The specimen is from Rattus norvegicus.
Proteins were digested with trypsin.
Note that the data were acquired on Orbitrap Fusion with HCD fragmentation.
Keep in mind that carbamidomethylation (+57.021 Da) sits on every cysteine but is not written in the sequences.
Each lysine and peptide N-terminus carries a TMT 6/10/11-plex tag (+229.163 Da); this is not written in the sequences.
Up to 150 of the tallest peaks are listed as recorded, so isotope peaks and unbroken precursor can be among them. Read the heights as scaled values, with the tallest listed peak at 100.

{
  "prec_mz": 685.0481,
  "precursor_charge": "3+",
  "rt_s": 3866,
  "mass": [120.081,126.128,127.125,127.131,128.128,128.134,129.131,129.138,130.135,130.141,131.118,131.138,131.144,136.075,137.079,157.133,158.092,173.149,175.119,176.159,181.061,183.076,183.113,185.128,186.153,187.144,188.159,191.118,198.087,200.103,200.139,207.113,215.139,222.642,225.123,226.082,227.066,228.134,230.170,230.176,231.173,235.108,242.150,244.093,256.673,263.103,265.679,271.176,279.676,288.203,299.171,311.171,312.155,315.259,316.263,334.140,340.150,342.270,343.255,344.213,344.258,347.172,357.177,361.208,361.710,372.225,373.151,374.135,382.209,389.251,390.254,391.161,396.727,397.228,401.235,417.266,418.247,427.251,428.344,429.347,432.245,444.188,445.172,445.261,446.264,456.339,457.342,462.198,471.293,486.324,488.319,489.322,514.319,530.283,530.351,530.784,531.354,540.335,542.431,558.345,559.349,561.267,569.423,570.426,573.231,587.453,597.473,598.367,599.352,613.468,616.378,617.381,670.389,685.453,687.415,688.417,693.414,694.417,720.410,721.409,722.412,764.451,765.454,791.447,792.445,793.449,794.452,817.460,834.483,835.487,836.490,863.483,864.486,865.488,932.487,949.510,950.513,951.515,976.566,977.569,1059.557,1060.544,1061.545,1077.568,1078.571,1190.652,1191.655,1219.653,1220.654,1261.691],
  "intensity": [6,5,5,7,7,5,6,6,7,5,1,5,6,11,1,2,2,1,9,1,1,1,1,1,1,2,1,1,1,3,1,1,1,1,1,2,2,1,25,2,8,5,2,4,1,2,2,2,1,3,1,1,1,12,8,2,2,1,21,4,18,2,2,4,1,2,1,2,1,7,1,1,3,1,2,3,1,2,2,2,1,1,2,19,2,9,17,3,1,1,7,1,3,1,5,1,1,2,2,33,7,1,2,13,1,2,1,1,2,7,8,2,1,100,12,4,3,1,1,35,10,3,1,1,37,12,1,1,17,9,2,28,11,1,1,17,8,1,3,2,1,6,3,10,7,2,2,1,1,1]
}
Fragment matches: 175.119 (y1+ +R) | 288.203 (y2+ +L) | 389.251 (y3+ +T) | 488.319 (y4+ +V) | 616.378 (y5+ +Q) | 687.415 (y6+ +A) | 834.483 (y7+ +F) | 949.510 (y8+ +D) | 1077.568 (y9+ +Q) | 1190.652 (y10+ +L) | 1261.691 (y11+ +A) | 344.213 (b1+ +N) | 445.261 (b2+ +T) | 558.345 (b3+ +I) | 721.409 (b4+ +Y) | 792.445 (b5+ +A) | 863.483 (b6+ +A) | 976.566 (b7+ +L) | 1219.653 (b9+ +QD) | 158.092 (y1-NH3+) | 271.176 (y2-NH3+) | 372.225 (y3-NH3+) | 471.293 (y4-NH3+) | 598.367 (y5-H2O+) | 599.352 (y5-NH3+) | 670.389 (y6-NH3+) | 817.460 (y7-NH3+) | 932.487 (y8-NH3+) | 1059.557 (y9-H2O+) | 1060.544 (y9-NH3+) | 530.283 (y9-H2O++) | 427.251 (b2-H2O+) | 540.335 (b3-H2O+) | 417.266 (a2+) | 530.351 (a3+) | 693.414 (a4+) | 764.451 (a5+) | 835.487 (a6+) | 1191.655 (a9+) | 157.133 (int AL-CO) | 185.128 (int AL) | 187.144 (int TI-CO) | 200.103 (int AQ) | 200.139 (int QV-CO) | 207.113 (int YA-CO) | 215.139 (int TI) | 228.134 (int QV) | 235.108 (int YA) | 242.150 (int LQ) | 244.093 (int QD) | 263.103 (int DF) | 299.171 (int AQV) | 334.140 (int DFA) | 347.172 (int FAQ) | 357.177 (int LQD) | 391.161 (int QDF) | 462.198 (int QDFA) | 120.081 (imm(F)) | 136.075 (imm(Y)) | 230.170 (tag ion) | 126.128 (reporter) | 127.125 (reporter) | 127.131 (reporter) | 128.128 (reporter) | 128.134 (reporter) | 129.131 (reporter) | 129.138 (reporter) | 130.135 (reporter) | 130.141 (reporter) | 131.138 (reporter) | 131.144 (reporter) | 137.079 (imm(Y) M+1) | 231.173 (tag ion M+1) | 390.254 (y3+ M+1) | 446.264 (b2+ M+1) | 489.322 (y4+ M+1) | 530.784 (y9-H2O++ M+1) | 531.354 (a3+ M+1) | 559.349 (b3+ M+1) | 617.381 (y5+ M+1) | 688.417 (y6+ M+1) | 694.417 (a4+ M+1) | 722.412 (b4+ M+1) | 765.454 (a5+ M+1) | 793.449 (b5+ M+1) | 794.452 (b5+ M+2) | 836.490 (a6+ M+1) | 864.486 (b6+ M+1) | 865.488 (b6+ M+2) | 950.513 (y8+ M+1) | 951.515 (y8+ M+2) | 977.569 (b7+ M+1) | 1061.545 (y9-NH3+ M+1) | 1078.571 (y9+ M+1) | 1220.654 (b9+ M+1)
Proposed peptide: NTIYAALQDFAQVTLR
Confidence: 0.99
Molecular formula: C90[13C]4H150N23[15N]O27
Calculated monoisotopic mass: 2052.1207 Da
Cleavages seen: 15 of 15
From protein: Cytoplasmic FMR1-interacting protein (Cyfip2, A0A0G2JT63)
Species: Rattus norvegicus
Residues whose order the peaks leave open: none